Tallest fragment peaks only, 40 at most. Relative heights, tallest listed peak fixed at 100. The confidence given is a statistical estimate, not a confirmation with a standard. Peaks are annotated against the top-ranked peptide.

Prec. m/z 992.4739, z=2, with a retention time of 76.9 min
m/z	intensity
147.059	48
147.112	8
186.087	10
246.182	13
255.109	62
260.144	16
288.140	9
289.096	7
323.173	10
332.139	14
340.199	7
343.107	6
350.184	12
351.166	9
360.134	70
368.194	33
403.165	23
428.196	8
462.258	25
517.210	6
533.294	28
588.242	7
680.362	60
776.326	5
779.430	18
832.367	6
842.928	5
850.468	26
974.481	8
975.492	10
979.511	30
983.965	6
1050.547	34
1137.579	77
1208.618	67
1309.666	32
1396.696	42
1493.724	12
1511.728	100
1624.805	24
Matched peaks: 147.112 y1 +K, 246.182 y2 +V, 462.258 y4 +SE, 533.294 y5 +A, 680.362 y6 +F, 779.430 y7 +V, 850.468 y8 +A, 979.511 y9 +E, 1050.547 y10 +A, 1137.579 y11 +S, 1208.618 y12 +A, 1309.666 y13 +T, 1396.696 y14 +S, 1511.728 y15 +D, 1624.805 y16 +I, 186.087 b2 +AN, 360.134 b3 +C[Propionamide], 588.242 b5 +ID, 776.326 b7 +ST, 1493.724 y15-18, 343.107 b3-17, 332.139 a3, 983.965 prec-17^2, 260.144 int(C[Propionamide]I-28), 288.140 int(C[Propionamide]I), 289.096 int(NC[Propionamide]), 403.165 int(C[Propionamide]ID), 517.210 int(NC[Propionamide]ID)
Top hit: ANC[Propionamide]IDSTASAEAVFASEVK
Certainty: very likely
Mods: propionamide on C3
Monoisotopic mass: 1982.9255 Da
Taxon: Homo sapiens
Observed mass: 1982.933 Da
Residues the ladder does not order: A1-N2, S16-E17

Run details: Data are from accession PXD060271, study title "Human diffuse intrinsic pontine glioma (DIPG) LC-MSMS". The sample was obtained from Homo sapiens. Sample conditions: material: cells; extract: anti-Flag immunoprecipitation. Cleavage enzyme: trypsin. For these measurements the instrument was Q Exactive HF and fragmentation was done by HCD.